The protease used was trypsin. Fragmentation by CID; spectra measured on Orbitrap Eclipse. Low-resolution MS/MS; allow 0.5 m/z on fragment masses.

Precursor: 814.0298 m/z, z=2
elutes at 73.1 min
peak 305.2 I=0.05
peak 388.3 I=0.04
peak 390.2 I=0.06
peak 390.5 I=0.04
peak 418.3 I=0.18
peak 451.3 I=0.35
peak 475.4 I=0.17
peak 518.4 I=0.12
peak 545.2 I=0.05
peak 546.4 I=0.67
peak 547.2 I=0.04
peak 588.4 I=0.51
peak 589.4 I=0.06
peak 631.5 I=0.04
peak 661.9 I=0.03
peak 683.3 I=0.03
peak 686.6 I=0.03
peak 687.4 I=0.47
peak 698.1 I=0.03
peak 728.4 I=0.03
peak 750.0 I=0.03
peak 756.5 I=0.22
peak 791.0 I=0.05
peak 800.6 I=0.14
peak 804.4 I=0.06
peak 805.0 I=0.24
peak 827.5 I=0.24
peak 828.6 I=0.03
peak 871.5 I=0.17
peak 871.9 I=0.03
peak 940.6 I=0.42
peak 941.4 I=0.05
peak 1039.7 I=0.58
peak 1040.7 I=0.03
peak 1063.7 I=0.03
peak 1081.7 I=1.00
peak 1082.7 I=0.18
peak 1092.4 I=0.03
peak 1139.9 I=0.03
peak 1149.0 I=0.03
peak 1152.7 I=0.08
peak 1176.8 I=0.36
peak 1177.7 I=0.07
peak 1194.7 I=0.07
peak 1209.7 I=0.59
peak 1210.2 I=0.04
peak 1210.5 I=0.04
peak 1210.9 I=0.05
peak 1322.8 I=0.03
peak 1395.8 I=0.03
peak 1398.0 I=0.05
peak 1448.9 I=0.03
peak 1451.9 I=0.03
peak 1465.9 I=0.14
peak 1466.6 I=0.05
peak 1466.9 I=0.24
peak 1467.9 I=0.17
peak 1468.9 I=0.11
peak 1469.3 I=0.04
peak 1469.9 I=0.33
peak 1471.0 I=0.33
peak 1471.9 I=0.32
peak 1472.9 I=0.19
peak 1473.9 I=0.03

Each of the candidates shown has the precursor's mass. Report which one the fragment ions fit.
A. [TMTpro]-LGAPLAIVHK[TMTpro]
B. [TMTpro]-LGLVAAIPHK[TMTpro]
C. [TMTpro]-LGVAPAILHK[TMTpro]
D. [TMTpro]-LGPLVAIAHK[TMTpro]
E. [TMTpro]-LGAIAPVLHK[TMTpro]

Chosen: A ([TMTpro]-LGAPLAIVHK[TMTpro]). Matched b and y ions stand at 16 for A, 10 for B, 8 for C, 8 for D and 12 for E.

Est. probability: 99%
Assignments: {"y1": 451.3, "y2": 588.4, "y3": 687.4, "y4": 800.6, "y5": 871.5, "y7": 1081.7, "y8": 1152.7, "y9": 1209.7, "b1": 418.3, "b2": 475.4, "b3": 546.4, "b5": 756.5, "b6": 827.5, "b7": 940.6, "b8": 1039.7, "b9": 1176.8, "y7-H2O": 1063.7, "a3": 518.4, "p-H2O^2+": 805.0, "b3 isotope": 547.2, "y2 isotope": 589.4, "b6 isotope": 828.6, "b7 isotope": 941.4, "b8 isotope": 1040.7, "y7 isotope": 1082.7, "b9 isotope": 1177.7}